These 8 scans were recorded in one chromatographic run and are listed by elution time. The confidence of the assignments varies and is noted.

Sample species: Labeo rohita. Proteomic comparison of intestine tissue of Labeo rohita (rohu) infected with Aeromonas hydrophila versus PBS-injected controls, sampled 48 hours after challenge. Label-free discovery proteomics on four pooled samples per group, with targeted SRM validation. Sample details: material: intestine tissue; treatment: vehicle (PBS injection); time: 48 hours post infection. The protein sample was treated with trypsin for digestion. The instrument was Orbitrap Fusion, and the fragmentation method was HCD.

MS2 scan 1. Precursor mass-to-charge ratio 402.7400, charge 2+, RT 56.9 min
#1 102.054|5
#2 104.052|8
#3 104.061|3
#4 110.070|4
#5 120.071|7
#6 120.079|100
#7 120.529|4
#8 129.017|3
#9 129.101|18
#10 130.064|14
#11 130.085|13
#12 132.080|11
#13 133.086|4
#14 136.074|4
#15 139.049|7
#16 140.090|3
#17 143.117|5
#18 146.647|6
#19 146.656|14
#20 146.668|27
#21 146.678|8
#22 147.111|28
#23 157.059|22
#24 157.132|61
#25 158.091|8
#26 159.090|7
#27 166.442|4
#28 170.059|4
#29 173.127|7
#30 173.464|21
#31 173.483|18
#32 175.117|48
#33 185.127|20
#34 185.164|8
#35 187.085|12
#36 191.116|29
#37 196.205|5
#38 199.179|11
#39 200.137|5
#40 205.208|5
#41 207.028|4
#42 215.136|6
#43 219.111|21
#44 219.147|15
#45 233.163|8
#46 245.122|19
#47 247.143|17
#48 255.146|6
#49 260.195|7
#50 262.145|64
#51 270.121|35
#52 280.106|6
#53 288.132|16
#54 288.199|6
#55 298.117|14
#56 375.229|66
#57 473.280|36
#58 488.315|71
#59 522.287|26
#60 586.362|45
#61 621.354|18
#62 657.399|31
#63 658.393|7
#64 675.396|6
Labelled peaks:
175.12  y1
288.20  y2
473.28  y4
586.36  y5
657.40  y6
219.11  b2
158.09  y1-NH3
191.12  a2
120.08  immonium F
Interpretation: FALANLR, 80%

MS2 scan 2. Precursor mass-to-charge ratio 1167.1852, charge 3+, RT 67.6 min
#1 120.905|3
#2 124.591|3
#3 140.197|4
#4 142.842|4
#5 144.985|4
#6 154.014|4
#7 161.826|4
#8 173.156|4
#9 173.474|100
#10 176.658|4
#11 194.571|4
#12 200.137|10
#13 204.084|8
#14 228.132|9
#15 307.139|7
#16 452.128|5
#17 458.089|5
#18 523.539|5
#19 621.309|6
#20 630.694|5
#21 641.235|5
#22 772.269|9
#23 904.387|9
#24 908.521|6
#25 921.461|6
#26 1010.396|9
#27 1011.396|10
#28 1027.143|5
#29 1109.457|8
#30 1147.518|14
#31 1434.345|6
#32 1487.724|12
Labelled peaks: -
Interpretation: unidentified

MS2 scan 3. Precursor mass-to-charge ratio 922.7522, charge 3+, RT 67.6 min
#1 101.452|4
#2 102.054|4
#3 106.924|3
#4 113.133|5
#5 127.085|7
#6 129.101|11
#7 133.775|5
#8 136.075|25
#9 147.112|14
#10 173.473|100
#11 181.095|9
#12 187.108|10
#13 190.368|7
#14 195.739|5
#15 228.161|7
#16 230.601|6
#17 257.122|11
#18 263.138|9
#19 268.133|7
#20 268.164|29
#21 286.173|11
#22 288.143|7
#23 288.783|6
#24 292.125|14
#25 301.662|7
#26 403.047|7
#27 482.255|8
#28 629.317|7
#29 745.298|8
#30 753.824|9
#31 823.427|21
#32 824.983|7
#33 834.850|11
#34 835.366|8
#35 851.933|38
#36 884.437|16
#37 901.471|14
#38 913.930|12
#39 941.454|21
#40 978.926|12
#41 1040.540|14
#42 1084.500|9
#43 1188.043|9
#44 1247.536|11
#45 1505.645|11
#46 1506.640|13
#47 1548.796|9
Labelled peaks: -
Interpretation: no reliable match

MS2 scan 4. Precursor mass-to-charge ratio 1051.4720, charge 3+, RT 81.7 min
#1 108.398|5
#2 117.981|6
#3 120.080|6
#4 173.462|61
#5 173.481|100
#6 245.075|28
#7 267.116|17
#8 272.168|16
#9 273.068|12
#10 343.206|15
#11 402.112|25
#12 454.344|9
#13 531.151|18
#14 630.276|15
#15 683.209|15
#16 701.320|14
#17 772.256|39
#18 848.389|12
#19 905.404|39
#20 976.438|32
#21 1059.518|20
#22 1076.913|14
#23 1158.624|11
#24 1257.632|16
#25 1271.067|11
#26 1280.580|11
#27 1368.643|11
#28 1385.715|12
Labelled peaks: -
Interpretation: unassigned

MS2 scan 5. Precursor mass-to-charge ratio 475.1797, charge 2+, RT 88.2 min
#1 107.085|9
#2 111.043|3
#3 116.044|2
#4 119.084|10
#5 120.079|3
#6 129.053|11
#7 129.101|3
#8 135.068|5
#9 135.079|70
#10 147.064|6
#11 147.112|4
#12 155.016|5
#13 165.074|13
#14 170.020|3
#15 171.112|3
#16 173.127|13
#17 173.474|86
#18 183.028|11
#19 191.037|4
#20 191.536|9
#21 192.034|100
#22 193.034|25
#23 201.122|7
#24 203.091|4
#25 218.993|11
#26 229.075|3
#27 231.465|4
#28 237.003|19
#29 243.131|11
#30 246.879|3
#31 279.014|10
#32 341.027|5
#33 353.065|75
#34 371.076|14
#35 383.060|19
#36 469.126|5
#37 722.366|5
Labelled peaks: -
Interpretation: no confident match

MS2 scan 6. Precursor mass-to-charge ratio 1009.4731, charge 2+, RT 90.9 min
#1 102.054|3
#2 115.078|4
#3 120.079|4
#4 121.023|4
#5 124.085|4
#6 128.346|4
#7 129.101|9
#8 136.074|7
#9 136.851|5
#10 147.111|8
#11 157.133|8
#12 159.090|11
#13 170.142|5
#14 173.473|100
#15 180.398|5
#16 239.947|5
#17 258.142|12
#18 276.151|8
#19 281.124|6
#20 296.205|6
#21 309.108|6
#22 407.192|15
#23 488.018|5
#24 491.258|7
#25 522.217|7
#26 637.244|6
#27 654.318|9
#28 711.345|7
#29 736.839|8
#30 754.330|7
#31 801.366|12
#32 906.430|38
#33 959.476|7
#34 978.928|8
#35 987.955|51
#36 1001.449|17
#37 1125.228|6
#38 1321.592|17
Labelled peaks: -
Interpretation: no peptide assigned

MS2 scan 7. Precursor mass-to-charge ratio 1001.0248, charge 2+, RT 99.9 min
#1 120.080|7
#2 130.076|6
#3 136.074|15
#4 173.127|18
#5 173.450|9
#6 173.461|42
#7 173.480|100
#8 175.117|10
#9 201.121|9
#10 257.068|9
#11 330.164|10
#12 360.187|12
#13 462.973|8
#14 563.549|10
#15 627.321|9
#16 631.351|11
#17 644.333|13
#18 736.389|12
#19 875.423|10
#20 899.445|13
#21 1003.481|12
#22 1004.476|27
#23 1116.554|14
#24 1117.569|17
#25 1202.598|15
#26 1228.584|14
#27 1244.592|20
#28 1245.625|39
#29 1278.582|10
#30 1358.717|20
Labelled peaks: -
Interpretation: no confident match

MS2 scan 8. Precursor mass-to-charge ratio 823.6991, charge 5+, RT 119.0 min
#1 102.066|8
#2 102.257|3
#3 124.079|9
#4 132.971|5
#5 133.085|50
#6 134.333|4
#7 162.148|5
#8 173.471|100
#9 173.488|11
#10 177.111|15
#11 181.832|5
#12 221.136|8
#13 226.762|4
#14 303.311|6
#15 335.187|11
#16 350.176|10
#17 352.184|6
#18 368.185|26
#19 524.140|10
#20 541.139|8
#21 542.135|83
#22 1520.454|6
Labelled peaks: -
Interpretation: unassigned